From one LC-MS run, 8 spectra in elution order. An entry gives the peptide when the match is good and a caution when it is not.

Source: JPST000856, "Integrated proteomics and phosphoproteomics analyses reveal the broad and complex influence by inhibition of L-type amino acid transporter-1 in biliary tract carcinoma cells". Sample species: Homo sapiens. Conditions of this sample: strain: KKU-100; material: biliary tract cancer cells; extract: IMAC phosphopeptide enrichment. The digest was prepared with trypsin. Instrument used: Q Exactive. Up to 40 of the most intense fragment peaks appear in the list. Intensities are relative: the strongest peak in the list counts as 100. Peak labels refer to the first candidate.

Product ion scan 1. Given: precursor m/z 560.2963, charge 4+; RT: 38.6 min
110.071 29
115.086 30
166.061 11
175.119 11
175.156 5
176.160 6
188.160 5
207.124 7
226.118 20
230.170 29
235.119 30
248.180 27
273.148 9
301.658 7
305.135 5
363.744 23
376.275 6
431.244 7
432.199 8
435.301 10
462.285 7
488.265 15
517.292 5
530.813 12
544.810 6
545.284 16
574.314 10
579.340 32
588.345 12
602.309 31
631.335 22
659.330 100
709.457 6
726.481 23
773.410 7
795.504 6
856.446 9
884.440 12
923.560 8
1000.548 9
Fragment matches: y1 at 175.119; y4 at 726.481; y4 2+ at 363.744; b3 at 431.244; b4 at 488.265; b5 at 545.284; b6 at 602.309; b7 at 659.330; b9 at 884.440; y4-NH3 at 709.457; y5-H3PO4 at 795.504; y6-H3PO4 at 923.560; y6-H3PO4 2+ at 462.285; y7-H3PO4 2+ at 530.813; y8-H3PO4 2+ at 579.340; a5 at 517.292; a6 at 574.314; a7 at 631.335; a9 at 856.446; internal PH-CO at 207.124; internal PQ at 226.118; internal PH at 235.119; immonium H at 110.071; cleaved tag at 230.170
Sequence: [TMT6plex]-GSGGGGGPQVPHQS[Phospho]PPK[TMT6plex]R
Confidence: 0.99
Monoisotopic mass: 2237.1472 Da
Precursor mass error: +4.0 ppm
Cleavages seen: 8 of 17
From protein: Protein FAM53C (FAM53C, Q9NYF3)
Organism: Homo sapiens

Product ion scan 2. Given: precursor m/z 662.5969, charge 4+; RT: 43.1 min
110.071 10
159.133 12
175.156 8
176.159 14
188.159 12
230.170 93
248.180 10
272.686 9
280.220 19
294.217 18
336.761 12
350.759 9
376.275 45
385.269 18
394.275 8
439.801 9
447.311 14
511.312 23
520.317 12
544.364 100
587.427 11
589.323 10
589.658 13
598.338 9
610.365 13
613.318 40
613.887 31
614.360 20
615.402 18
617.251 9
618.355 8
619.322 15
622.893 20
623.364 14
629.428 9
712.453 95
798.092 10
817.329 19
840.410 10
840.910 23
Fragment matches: y1 at 376.275; y2 at 447.311; y3 at 544.364; y3 2+ at 272.686; y4 at 615.402; y5 at 712.453; b1 at 587.427; b1 2+ at 294.217; b2 2+ at 350.759; b3 2+ at 394.275; b5 2+ at 520.317; b3-H2O 2+ at 385.269; b5-H2O 2+ at 511.312; immonium H at 110.071; cleaved tag at 230.170
Sequence: [TMT6plex]-K[TMT6plex]LSHDAES[Phospho]EREDPAPAK[TMT6plex]
Confidence: 0.55
Could also be: [TMT6plex]-K[TMT6plex]LS[Phospho]HDAESEREDPAPAK[TMT6plex] (0.45)
From protein: Ras-responsive element-binding protein 1 (RREB1, Q92766)
Organism: Homo sapiens

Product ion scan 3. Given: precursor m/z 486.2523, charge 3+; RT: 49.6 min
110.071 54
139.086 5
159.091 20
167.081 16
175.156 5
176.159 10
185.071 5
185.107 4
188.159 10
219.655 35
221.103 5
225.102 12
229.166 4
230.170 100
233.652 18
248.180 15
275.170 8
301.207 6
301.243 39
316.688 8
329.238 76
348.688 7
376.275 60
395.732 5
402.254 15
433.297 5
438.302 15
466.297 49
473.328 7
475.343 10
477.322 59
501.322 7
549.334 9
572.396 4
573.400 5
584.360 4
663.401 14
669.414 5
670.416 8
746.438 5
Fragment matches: y1 at 376.275; y2 at 477.322; y3 at 663.401; b1 at 329.238; b2 at 466.297; b2 2+ at 233.652; y4-H3PO4 at 746.438; b3-CH4SO at 549.334; b4-H3PO4 2+ at 348.688; a1 at 301.243; a2 at 438.302; immonium H at 110.071; immonium W at 159.091; cleaved tag at 230.170
Sequence: [TMT6plex]-VHM[Oxidation]T[Phospho]WTK[TMT6plex]
Confidence: 0.99
Monoisotopic mass: 1455.7351 Da
Precursor mass error: -0.0 ppm
Cleavages seen: 5 of 6
From protein: Solute carrier family 12 member 6 (SLC12A6, Q9UHW9)
Organism: Homo sapiens

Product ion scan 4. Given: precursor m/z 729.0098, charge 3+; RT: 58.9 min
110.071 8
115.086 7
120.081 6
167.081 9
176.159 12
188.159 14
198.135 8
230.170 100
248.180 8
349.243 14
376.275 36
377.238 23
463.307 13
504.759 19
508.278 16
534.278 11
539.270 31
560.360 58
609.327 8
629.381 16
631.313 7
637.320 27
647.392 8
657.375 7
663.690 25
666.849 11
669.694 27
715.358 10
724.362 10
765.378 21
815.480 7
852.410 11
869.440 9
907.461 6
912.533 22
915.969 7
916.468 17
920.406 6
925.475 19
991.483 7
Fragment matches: y1 at 376.275; y2 at 463.307; y3 at 560.360; b1 at 377.238; b2 at 508.278; b3 at 637.320; b4 at 765.378; b5 at 852.410; b6 2+ at 504.759; y4-H3PO4 at 629.381; y6-H3PO4 at 815.480; y7-H3PO4 at 912.533; b6-NH3 at 991.483; b7-H3PO4 2+ at 539.270; b9-H3PO4 2+ at 631.313; a1 at 349.243; a3 at 609.327; immonium F at 120.081; cleaved tag at 230.170
Sequence: [TMT6plex]-FMEQSRS[Phospho]PSVS[Phospho]PSK[TMT6plex]
Confidence: 0.90
Could also be: [TMT6plex]-FMEQSRS[Phospho]PS[Phospho]VSPSK[TMT6plex] (0.10)
Monoisotopic mass: 2184.0093 Da
Precursor mass error: -0.8 ppm
Cleavages seen: 9 of 13
From protein: Syndetin (VPS50, Q96JG6)
Organism: Homo sapiens

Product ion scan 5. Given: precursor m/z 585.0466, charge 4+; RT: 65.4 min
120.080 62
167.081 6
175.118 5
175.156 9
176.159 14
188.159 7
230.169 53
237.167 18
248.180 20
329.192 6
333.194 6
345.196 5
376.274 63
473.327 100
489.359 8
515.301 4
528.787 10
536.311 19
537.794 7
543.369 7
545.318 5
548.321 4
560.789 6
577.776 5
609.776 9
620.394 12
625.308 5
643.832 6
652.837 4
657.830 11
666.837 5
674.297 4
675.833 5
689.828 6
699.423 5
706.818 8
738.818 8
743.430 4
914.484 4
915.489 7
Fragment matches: y1 at 376.274; y2 at 473.327; y2 2+ at 237.167; y3 at 620.394; y11 3+ at 625.308; b6 2+ at 609.776; b7 2+ at 674.297; b8 2+ at 738.818; b6-H3PO4 2+ at 560.789; b8-H3PO4 2+ at 689.828; immonium F at 120.080; cleaved tag at 230.169
Sequence: [TMT6plex]-SM[Oxidation]DK[TMT6plex]S[Phospho]DEELQFPK[TMT6plex]
Confidence: 0.50
Could also be: [TMT6plex]-S[Phospho]M[Oxidation]DK[TMT6plex]SDEELQFPK[TMT6plex] (0.45)
From protein: Protein spire homolog 1 (SPIRE1, Q08AE8)
Organism: Homo sapiens

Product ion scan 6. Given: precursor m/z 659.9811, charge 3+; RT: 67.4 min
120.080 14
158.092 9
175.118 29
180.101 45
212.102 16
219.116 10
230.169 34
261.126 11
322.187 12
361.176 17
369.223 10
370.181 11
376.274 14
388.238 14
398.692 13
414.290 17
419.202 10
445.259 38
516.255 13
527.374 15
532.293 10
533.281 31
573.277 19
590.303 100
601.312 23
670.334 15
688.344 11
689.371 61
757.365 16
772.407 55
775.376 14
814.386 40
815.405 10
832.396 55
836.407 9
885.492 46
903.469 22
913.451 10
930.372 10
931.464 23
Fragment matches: y1 at 175.118; y2 at 322.187; y4 at 533.281; y5 at 590.303; y6 at 689.371; y7 at 836.407; b2 at 388.238; b3 at 445.259; b4 at 532.293; b8 at 930.372; y1-NH3 at 158.092; y3-NH3 at 419.202; y4-NH3 at 516.255; y5-NH3 at 573.277; y7-CH4SO at 772.407; y8-CH4SO at 885.492; b5-H3PO4 at 601.312; b6-H3PO4 at 688.344; b7-H3PO4 at 775.376; b8-H3PO4 at 832.396; b9-H3PO4 at 931.464; internal PN at 212.102; internal LM[Oxidation] at 261.126; immonium F at 120.080; cleaved tag at 230.169
Sequence: [TMT6plex]-GTGSS[Phospho]SSGVLM[Oxidation]VGPNFR
Confidence: 0.45
Could also be: [TMT6plex]-GTGSSS[Phospho]SGVLM[Oxidation]VGPNFR (0.30); [TMT6plex]-GTGSSSS[Phospho]GVLM[Oxidation]VGPNFR (0.15)
From protein: Casein kinase I isoform gamma-3 (CSNK1G3, Q9Y6M4)
Organism: Homo sapiens

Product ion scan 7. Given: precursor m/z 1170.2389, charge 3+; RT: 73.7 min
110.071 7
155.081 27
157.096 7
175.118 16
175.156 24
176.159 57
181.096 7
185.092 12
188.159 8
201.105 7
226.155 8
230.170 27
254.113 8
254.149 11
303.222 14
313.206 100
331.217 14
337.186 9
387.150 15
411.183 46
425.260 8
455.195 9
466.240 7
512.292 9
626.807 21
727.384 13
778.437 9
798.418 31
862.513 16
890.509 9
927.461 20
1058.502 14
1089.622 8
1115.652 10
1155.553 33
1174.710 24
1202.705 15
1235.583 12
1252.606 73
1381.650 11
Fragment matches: y1 at 175.118; y3 at 425.260; y4 at 512.292; y6 at 727.384; y7 at 798.418; y8 at 927.461; y9 at 1058.502; y10 at 1155.553; y11 at 1252.606; y11 2+ at 626.807; y12 at 1381.650; b1 at 411.183; y11-NH3 at 1235.583; b5-H3PO4 at 778.437; b8-H3PO4 at 1089.622; b9-H3PO4 at 1202.705; internal PG at 155.081; internal GV at 157.096; internal SP at 185.092; internal PGV at 254.149; internal PSSD at 387.150; internal EPPM at 455.195; internal PPRD at 466.240; immonium H at 110.071; cleaved tag at 230.170
Sequence: [TMT6plex]-T[Phospho]PPRDLPTIPGVTSPSSDEPPMEASQSHLR
Confidence: 0.90
Monoisotopic mass: 3507.6908 Da
Precursor mass error: +1.2 ppm
Cleavages seen: 11 of 29
From protein: Eukaryotic translation initiation factor 4E-binding protein 1 (EIF4EBP1, Q13541)
Organism: Homo sapiens

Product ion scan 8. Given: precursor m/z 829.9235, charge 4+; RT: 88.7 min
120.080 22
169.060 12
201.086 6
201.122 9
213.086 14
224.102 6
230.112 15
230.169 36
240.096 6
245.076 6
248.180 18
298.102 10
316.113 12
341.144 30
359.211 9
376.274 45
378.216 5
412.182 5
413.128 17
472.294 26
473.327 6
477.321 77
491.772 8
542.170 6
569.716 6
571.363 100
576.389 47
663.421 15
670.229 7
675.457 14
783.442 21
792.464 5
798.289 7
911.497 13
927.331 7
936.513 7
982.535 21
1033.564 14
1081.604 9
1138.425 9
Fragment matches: y1 at 376.274; y2 at 477.321; y3 at 576.389; y4 at 663.421; y5 at 792.464; y7 at 936.513; y8 at 1033.564; b1 at 359.211; b2 at 472.294; b3 at 571.363; b5 at 783.442; b6 at 911.497; b7 at 982.535; b8 at 1081.604; internal IS at 201.122; internal PD at 213.086; internal PDQ at 341.144; internal PDQA at 412.182; immonium F at 120.080; cleaved tag at 230.169
Sequence: [TMT6plex]-ELVPDQAVISDSTFSLANS[Phospho]PGSESVTK[TMT6plex]
Confidence: 0.45
Could also be: [TMT6plex]-ELVPDQAVIS[Phospho]DSTFSLANSPGSESVTK[TMT6plex] (0.20); [TMT6plex]-ELVPDQAVISDS[Phospho]TFSLANSPGSESVTK[TMT6plex] (0.15); [TMT6plex]-ELVPDQAVISDSTFS[Phospho]LANSPGSESVTK[TMT6plex] (0.10)
From protein: A-kinase anchor protein 13 (AKAP13, Q12802)
Organism: Homo sapiens